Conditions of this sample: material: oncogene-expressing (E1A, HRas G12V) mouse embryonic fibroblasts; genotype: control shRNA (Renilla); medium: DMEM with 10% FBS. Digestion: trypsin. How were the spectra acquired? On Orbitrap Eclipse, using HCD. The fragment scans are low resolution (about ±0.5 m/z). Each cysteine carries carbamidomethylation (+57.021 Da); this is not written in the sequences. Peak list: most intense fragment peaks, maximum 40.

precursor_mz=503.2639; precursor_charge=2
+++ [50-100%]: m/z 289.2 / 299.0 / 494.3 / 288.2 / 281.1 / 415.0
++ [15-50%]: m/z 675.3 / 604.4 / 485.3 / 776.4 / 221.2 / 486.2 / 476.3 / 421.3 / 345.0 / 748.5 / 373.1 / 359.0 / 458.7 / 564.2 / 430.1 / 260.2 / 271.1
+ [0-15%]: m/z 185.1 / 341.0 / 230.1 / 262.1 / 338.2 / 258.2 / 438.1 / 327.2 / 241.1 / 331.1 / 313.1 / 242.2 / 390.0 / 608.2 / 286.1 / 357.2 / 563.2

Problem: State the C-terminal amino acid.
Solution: K = lysine.

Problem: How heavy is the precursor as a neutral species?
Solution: 1004.513 Da [(m/z − 1.00728) × 2].

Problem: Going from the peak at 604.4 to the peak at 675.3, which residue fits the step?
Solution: Peak-to-peak difference 70.9; matches alanine (A), residue mass 71.0.

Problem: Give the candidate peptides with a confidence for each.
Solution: AGTTAGASEIK
Confidence: high, 99%
Competing matches: none

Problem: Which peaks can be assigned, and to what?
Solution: 494.3: prec-18^2; 675.3: y7; 604.4: y6; 776.4: y8; 476.3: y4; 260.2: y2; 230.1: b3; 338.2: y7^2; 331.1: b4; 313.1: b4-18

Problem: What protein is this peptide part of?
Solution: Transcription factor E2-alpha (Tcf3, P15806), residues 486 to 496.

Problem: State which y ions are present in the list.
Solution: y2, y4, y6, y7 and y8.

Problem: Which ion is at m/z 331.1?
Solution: That's b4 at m/z 331.1, in other words the first 4 residues (AGTT), charge 1+.

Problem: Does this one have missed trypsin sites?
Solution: Missed cleavages: none.